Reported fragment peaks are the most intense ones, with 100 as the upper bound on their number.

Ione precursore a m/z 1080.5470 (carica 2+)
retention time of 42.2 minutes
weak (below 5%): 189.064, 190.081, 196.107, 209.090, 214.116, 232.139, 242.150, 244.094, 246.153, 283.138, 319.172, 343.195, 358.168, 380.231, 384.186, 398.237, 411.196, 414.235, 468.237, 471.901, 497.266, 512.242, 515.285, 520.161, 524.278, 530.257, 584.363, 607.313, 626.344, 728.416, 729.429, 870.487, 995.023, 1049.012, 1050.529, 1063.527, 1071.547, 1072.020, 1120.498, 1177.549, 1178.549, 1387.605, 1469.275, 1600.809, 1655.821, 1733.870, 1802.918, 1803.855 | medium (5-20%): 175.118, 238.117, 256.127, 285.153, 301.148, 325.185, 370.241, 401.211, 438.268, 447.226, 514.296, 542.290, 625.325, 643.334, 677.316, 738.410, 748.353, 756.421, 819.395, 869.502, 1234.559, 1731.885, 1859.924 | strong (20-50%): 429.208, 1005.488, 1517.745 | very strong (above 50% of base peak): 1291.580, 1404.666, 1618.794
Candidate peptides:
1) [Carbamidomethyl]-DKGAITIIGGGDSVAATEQSGR - 0.70
Precursor neutral mass: 2159.079 Da
Interpreted peaks:
- y1, 175.12
- y2, 232.14
- internal GAI, 242.15
- b2-H2O, 283.14
- internal IGGG, 285.15
- b2, 301.15
- y3, 319.17
- internal GAIT, 343.20
- b3, 358.17
- internal KGAI, 370.24
- a4, 401.21
- b4-H2O, 411.20
- b4, 429.21
- y4, 447.23
- a5, 514.30
- b5-H2O, 524.28
- b5, 542.29
- b6-H2O, 625.33
- b6, 643.33
- y6, 677.32
- b7-H2O, 738.41
- y7, 748.35
- b7, 756.42
- y8, 819.40
- b8, 869.50
- y10, 1005.49
- parent-H2O++, 1071.55
- parent-NH3++, 1072.02
- y12, 1177.55
- y12 M+1, 1178.55
- y13, 1234.56
- y14, 1291.58
- y15, 1404.67
- y16, 1517.75
- y17, 1618.79
- y18, 1731.89
- y19, 1802.92
- y20, 1859.92

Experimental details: Organism: Phaeodactylum tricornutum. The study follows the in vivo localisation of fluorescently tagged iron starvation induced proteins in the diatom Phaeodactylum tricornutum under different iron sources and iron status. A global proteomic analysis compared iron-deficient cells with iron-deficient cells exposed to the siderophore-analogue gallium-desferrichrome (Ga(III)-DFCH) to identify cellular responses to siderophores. The sample: material: cells. Enzyme: trypsin. Instrument = Q Exactive Plus.